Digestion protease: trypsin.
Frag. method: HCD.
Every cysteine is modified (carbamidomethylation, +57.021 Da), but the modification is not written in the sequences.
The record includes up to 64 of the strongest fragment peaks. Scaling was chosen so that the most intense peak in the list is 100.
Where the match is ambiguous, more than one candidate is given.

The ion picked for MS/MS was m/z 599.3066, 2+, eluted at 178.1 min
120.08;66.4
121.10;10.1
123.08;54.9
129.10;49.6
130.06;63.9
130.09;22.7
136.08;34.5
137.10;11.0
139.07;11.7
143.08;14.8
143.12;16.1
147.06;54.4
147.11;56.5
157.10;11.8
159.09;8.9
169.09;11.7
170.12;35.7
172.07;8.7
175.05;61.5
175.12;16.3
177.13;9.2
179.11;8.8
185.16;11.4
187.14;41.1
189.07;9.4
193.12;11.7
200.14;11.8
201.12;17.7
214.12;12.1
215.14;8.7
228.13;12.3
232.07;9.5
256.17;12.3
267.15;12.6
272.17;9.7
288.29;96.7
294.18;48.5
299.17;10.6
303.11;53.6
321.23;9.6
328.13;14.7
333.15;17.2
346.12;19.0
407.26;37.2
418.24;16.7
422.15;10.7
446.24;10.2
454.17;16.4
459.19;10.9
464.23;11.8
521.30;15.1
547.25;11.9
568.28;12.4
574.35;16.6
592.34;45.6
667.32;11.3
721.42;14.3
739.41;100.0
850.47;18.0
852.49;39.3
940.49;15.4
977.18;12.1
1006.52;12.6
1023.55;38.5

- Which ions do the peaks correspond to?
  - 147.11: y1 +K
- 294.18: y2 +F
- 407.26: y3 +L
- 521.30: y4 +N
- 592.34: y5 +A
- 739.41: y6 +F
- 852.49: y7 +I
- 1023.55: y9 +GN
- 175.05: b1 +[+43.0058]-M
- 232.07: b2 +G
- 346.12: b3 +N
- 129.10: y1-H2O
- 130.09: y1-NH3
- 1006.52: y9-NH3
- 147.06: a1
- 172.07: int(GN)
- 200.14: int(NI-CO)
- 228.13: int(NI)
- 299.17: int(ANL)
- 333.15: int(FAN)
- 446.24: int(NIFA)
- 120.08: F immonium

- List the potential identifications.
  [+43.0058]-MGNIFANLFK [99%]

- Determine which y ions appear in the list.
  y1, y2, y3, y4, y5, y6, y7 and y9.